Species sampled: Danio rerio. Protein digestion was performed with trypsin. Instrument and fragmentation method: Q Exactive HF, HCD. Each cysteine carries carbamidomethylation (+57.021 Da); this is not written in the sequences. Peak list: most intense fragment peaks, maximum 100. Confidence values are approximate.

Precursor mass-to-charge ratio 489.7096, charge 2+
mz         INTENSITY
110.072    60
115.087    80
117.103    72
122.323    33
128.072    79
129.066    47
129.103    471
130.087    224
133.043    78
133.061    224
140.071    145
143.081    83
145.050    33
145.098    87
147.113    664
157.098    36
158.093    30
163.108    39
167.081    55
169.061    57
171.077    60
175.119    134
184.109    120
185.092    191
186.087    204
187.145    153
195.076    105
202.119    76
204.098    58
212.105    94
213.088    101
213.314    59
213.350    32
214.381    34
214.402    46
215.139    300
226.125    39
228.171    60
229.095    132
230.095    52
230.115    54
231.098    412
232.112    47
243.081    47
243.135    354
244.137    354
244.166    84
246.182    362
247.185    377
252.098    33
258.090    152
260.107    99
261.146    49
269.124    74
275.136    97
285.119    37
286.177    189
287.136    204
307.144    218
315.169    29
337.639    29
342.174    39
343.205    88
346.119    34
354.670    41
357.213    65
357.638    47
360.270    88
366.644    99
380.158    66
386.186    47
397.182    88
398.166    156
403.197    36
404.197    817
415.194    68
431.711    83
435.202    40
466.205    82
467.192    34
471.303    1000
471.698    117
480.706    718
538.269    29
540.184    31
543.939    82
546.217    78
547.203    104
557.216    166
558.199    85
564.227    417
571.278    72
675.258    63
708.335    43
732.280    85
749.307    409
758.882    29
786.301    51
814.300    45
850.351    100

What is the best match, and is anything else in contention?
* QTGQCPCK | confident

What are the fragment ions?
147.113 y1, 307.144 y2, 404.197 y3, 564.227 y4, 749.307 y6, 850.351 y7, 230.115 b2, 287.136 b3, 415.194 b4, 129.103 y1-H2O, 130.087 y1-NH3, 386.186 y3-H2O, 546.217 y4-H2O, 547.203 y4-NH3, 675.258 y5-NH3, 732.280 y6-NH3, 366.644 y6-NH3^2, 212.105 b2-H2O, 213.088 b2-NH3, 269.124 b3-H2O, 397.182 b4-H2O, 398.166 b4-NH3, 557.216 b5-H2O, 558.199 b5-NH3, 814.300 b7-H2O, 202.119 a2, 480.706 precursor-H2O^2, 346.119 int(GQC), 133.043 Imm-C(cam)